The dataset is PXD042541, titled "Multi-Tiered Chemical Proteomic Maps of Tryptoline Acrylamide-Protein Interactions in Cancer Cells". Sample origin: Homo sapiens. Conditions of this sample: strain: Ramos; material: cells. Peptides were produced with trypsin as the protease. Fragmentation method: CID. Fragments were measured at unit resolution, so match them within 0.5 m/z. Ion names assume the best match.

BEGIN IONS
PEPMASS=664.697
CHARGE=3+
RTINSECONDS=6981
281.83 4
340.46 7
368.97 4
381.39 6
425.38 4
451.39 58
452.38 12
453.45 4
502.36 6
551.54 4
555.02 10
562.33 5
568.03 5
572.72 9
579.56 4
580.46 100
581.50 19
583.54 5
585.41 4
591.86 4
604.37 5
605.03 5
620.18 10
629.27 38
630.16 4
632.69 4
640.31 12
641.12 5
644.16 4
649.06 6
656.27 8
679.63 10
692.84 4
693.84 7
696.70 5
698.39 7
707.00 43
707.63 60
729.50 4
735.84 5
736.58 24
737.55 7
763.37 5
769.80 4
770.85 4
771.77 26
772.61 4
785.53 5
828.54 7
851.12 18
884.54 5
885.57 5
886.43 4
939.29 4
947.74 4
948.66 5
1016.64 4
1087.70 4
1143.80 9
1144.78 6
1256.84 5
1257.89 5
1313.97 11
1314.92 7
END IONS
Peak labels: y1 at 451.39 | y1 iso1 at 452.38 | y8(2+) at 555.02 | b13(2+) at 572.72 | y2 at 580.46 | y2 iso1 at 581.50 | b7 at 585.41 | y9(2+) at 604.37 | b14-H2O(2+) at 620.18 | b14(2+) at 629.27 | b8 at 656.27 | y3 at 679.63 | b16(2+) at 707.00 | y4 at 736.58 | y4 iso1 at 737.55 | b17(2+) at 771.77 | b9 at 785.53 | b10 at 884.54 | b13 at 1143.80 | b13 iso1 at 1144.78 | b14 at 1256.84 | b14 iso1 at 1257.89 | b15 at 1313.97 | b15 iso1 at 1314.92
What it could be:
#1 SGAAQGLAEVMAGLGVEK(tmtpro)	0.99
Formula: C79[13C]7H147N21[15N]2O28S; Explained intensity: 62%; Cleavages seen: 9 of 17; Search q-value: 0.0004; Protein match: Stalled ribosome sensor GCN1 (GCN1, Q92616); Precursor neutral mass: 1991.069 Da; Stretches of unproven order: S1-L7, M11-G13